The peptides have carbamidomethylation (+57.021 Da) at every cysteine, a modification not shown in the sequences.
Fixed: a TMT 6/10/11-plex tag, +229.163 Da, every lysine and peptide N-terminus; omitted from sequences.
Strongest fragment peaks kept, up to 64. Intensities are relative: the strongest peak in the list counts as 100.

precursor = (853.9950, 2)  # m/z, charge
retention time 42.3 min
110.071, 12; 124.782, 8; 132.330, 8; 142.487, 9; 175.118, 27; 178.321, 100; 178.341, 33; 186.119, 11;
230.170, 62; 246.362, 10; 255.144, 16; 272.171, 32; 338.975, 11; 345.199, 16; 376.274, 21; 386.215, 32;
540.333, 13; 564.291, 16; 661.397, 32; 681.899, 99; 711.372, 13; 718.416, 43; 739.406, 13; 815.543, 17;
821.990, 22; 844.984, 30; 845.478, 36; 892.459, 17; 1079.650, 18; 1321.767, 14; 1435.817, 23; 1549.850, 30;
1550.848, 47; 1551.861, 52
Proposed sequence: DLKYTIENPR (0.99)
PTMs: only the fixed ones
Chemical formula: C71[13C]8H129N17[15N]2O22
Matched intensity: 57%
Taxon: Homo sapiens
Stretches of unproven order: L2-K3, Y4-T5, I6-E7
Marked peaks:
mz,ion
175.118,y1
272.171,y2
386.215,y3
892.459,y7
681.899,y9++
345.199,b1
815.543,b3
1079.650,b5
540.333,b5++
1321.767,b7
661.397,b7++
1435.817,b8
718.416,b8++
255.144,y2-NH3
711.372,y6-H2O
844.984,precursor-H2O++
845.478,precursor-NH3++
230.170,whole tag

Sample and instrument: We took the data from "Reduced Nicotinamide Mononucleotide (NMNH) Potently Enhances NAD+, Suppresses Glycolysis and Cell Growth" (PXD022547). The sample derives from Homo sapiens. Sample details: material: cultured cells. enzyme=trypsin. The spectra come from Orbitrap Fusion Lumos, and fragmentation was by HCD.